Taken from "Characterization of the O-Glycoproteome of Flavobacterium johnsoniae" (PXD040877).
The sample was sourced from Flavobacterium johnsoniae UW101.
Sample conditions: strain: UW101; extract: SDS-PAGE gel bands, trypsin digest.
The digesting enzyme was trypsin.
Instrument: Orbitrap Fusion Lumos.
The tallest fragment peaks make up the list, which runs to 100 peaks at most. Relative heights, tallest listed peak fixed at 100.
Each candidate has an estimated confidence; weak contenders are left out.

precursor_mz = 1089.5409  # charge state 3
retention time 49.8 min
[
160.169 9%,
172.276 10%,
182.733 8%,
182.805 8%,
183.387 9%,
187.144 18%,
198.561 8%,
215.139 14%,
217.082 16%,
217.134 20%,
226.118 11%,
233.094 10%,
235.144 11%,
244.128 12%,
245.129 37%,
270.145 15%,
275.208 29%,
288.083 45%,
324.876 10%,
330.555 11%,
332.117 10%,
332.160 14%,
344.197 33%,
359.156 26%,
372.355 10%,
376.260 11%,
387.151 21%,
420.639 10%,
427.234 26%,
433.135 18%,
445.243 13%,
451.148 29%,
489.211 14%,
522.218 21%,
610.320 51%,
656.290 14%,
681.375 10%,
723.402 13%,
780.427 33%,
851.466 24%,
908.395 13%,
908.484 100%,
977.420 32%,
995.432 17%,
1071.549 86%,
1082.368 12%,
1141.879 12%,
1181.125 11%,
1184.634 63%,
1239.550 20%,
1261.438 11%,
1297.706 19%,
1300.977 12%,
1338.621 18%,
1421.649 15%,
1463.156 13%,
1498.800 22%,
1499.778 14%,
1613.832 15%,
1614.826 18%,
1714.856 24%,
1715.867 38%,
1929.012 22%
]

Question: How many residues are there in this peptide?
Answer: 31 residues.

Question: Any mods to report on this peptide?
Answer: Yes, this peptide has deamidation on N2.

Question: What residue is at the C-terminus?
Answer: K (lysine).

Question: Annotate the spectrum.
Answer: {"275.208": "y2 +KK", "610.320": "y5 +GYD", "723.402": "y6 +I", "780.427": "y7 +G", "851.466": "y8 +A", "908.484": "y9 +G", "1071.549": "y10 +Y", "1184.634": "y11 +L", "1297.706": "y12 +I", "1498.800": "y14 +SN", "1613.832": "y15 +D", "1714.856": "y16 +T", "1929.012": "y18 +TL", "451.148": "b4", "908.395": "b9", "995.432": "b10 +S", "1239.550": "b12 +PF", "1338.621": "b13 +V", "433.135": "b4-H2O", "977.420": "b10-H2O", "1421.649": "b14-H2O", "187.144": "int(TL-CO)", "215.139": "int(TL)", "217.082": "int(TD)", "217.134": "int(PF-CO)", "244.128": "int(DK)", "245.129": "int(PF)", "288.083": "int(N(+0.98)GD)", "332.160": "int(SPF)", "344.197": "int(PFV)", "359.156": "int(GDVS)", "387.151": "int(N(+0.98)GDV)", "445.243": "int(PFVT)", "1614.826": "y15 isotope", "1715.867": "y16 isotope"}

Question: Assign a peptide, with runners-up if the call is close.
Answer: YN(+0.98)GDVSSLASPFVTLTDSNILYGAGIGYDKK
Probability: 0.95
Other contenders: none in contention

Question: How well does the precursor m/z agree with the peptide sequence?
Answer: The theoretical m/z is 1089.5416, which gives an error of -0.7 ppm.

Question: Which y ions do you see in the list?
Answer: y2, y5, y6, y7, y8, y9, y10, y11, y12, y14, y15, y16 and y18.

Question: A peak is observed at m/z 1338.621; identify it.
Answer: Assignment for m/z 1338.621: b13, i.e. the first 13 residues (YNGDVSSLASPFV), charge 1+.